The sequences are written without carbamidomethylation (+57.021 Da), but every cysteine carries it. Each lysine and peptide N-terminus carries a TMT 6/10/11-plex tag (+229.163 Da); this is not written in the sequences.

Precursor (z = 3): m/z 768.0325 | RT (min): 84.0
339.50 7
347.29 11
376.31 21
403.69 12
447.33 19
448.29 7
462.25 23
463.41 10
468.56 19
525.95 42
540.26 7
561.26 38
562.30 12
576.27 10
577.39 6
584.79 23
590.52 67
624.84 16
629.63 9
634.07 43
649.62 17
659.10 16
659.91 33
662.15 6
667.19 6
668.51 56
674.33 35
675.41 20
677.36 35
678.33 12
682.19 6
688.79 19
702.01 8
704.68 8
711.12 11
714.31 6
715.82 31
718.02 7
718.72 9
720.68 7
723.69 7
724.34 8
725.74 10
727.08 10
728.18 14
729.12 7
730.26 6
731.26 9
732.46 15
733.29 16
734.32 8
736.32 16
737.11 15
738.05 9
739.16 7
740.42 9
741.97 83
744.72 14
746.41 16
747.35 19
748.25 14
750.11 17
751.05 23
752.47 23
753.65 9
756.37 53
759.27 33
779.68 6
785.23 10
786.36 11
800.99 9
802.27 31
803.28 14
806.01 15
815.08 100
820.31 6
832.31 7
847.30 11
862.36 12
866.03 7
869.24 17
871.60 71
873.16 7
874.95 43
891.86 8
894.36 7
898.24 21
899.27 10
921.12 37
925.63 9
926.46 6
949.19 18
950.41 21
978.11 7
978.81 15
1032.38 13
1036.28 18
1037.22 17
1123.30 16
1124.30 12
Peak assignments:
m/z 347.29: y3
m/z 403.69: b4^2
m/z 462.25: y4
m/z 525.95: b6^2
m/z 540.26: b2
m/z 561.26: y5
m/z 590.52: b7^2
m/z 634.07: b8^2
m/z 668.51: b9-18^2
m/z 674.33: y6
m/z 677.36: b3 or b9^2
m/z 741.97: b10-18^2
m/z 751.05: b10^2
m/z 802.27: y7
m/z 803.28: y7 iso1
m/z 806.01: b11-18^2
m/z 815.08: b11^2
m/z 871.60: b12^2
m/z 921.12: b13^2
Peptide: YFHEEDESSFQLVDTAR
Match probability: 0.99
Lower-ranked matches: none
PTMs: only the fixed ones | Intensity explained: 41% | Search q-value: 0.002 | From protein: Eukaryotic translation initiation factor 3 subunit D (EIF3D, O15371) | Position in protein: 71-87 | Peptide ends: one end was not made by the enzyme | Residues whose order the peaks leave open: Y1-F2, H3-E4, E5-D6, S9-F10, T15-R17

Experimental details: Sample: Homo sapiens. The sample: run type: fraction series; material: hiPSC-derived pancreatic endocrine cells and adult pancreatic islets (mixed in TMT pool); extract: basic pH reversed-phase peptide fraction. The enzyme used for digestion was trypsin. Fragmentation by CID; spectra measured on Orbitrap Fusion. Expect fragment mass errors of up to 0.5 m/z.